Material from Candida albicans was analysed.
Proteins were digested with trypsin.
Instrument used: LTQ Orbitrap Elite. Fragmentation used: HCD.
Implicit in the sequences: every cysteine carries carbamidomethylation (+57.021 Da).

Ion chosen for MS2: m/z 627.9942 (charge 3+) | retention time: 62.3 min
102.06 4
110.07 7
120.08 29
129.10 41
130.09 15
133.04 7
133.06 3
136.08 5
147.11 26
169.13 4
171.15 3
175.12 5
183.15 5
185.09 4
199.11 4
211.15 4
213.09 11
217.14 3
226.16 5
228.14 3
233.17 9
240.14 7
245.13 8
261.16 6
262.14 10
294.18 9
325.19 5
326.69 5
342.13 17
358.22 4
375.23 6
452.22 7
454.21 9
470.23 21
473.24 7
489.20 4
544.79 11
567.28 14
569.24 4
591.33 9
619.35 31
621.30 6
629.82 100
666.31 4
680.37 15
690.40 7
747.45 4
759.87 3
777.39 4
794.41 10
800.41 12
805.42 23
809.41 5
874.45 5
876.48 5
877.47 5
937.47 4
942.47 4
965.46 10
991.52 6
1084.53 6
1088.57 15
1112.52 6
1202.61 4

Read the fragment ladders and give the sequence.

The precursor at m/z 627.9942, charge 3+, has a neutral mass of 1880.961 Da.

Take water plus a proton (19.018) as the start and read the y series from the C-terminus:
y1 147.11: +128.09 = K
y2 262.14: +115.03 = D
y3 375.23: +113.09 = L/I
y5 619.35: +244.12 = a gap that fits F + P, or L/I + M (order open)
y6 747.45: +128.10 = K
y7 876.48: +129.03 = E
y8 991.52: +115.04 = D
y9 1088.57: +97.05 = P
y10 1202.61: +114.04 = N
Mass difference, last y ion to MH+: 679.36 = an open gap

b ions in order from the N-terminus, measured from a proton (1.007):
b2 226.16: +225.15 = a gap that fits K + P (order open)
b4 470.23: +244.07 = a gap that fits D + E, or M(+15.99) + P (order open)
b5 567.28: +97.05 = P
b6 680.37: +113.09 = L/I
b7 794.41: +114.04 = N

Together the steps give [225.15 Da][244.07 Da]PLNPDEK[244.12 Da]LDK, with each open stretch written as its mass. I and L are not distinguished.

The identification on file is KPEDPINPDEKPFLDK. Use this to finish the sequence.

The gap of 225.15 is KP, calculated 225.148.
The gap of 244.07 is ED, calculated 244.070.
The gap of 244.12 is PF, calculated 244.121.
Whole peptide: calculated 1880.952 Da, measured 1880.961.

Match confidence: very strong, 99%
Fragment ions: [(102.06, "imm(E)"), (120.08, "imm(F)"), (129.10, "y1-H2O"), (130.09, "y1-NH3"), (147.11, "y1"), (226.16, "b2"), (262.14, "y2"), (325.19, "int. PIN"), (342.13, "int. PED"), (358.22, "int. PFL"), (375.23, "y3"), (452.22, "b4-H2O"), (470.23, "b4"), (473.24, "int. PFLD"), (544.79, "y9++"), (567.28, "b5"), (619.35, "y5"), (666.31, "int. PEDPIN"), (680.37, "b6"), (747.45, "y6"), (777.39, "b7-NH3"), (794.41, "b7"), (876.48, "y7"), (991.52, "y8"), (1088.57, "y9"), (1202.61, "y10")]